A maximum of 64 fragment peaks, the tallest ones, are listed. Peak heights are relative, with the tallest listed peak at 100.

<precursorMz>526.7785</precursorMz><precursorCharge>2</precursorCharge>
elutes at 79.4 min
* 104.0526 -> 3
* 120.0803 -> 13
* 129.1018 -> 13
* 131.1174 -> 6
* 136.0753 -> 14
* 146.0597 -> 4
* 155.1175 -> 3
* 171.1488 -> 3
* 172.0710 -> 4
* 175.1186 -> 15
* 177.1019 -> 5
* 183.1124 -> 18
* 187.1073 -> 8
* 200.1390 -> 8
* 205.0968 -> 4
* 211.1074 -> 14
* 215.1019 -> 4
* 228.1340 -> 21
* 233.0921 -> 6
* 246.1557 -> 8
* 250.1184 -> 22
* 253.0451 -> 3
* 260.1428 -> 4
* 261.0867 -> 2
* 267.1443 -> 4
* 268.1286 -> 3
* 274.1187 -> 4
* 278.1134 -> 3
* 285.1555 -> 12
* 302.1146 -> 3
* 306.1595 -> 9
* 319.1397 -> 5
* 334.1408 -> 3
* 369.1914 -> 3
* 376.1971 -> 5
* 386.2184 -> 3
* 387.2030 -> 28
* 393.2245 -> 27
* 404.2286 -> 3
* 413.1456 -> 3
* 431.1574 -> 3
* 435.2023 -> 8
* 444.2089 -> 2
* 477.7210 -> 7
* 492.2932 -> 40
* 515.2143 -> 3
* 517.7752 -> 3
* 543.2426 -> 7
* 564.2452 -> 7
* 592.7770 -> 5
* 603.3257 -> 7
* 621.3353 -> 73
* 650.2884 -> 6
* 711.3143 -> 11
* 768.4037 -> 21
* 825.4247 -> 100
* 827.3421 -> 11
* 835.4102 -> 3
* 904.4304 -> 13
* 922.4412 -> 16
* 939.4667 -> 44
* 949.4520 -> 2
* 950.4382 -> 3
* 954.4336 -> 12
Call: LNGFEVFAR (prob. 0.99)
Modifications: none
Elemental formula: C49H73N13O13
Calculated monoisotopic mass: 1051.5451 Da
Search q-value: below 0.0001
Source protein: Integrin alpha-V (ITGAV, P06756)
Location: 361-369
Residues the ladder does not order: none
Fragment matches: 175.1186 y1, 246.1557 y2, 393.2245 y3, 492.2932 y4, 621.3353 y5, 768.4037 y6, 825.4247 y7, 939.4667 y8, 228.1340 b2, 285.1555 b3, 376.1971 y3-NH3, 603.3257 y5-H2O, 922.4412 y8-NH3, 211.1074 b2-NH3, 267.1443 b3-H2O, 268.1286 b3-NH3, 200.1390 a2, 517.7752 parent-H2O++, 172.0710 int NG, 177.1019 int GF-CO, 205.0968 int GF, 319.1397 int NGF, 334.1408 int GFE, 120.0803 immonium F

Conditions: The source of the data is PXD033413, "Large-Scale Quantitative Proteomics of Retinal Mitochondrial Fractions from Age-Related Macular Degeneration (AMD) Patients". The analysed material came from Homo sapiens. Recorded for this sample: material: retinal pigment epithelium, organelle-enriched fraction; clinical group: early AMD (Minnesota Grading System stage 2). Protease: trypsin. The peptides were measured on Orbitrap Fusion Lumos.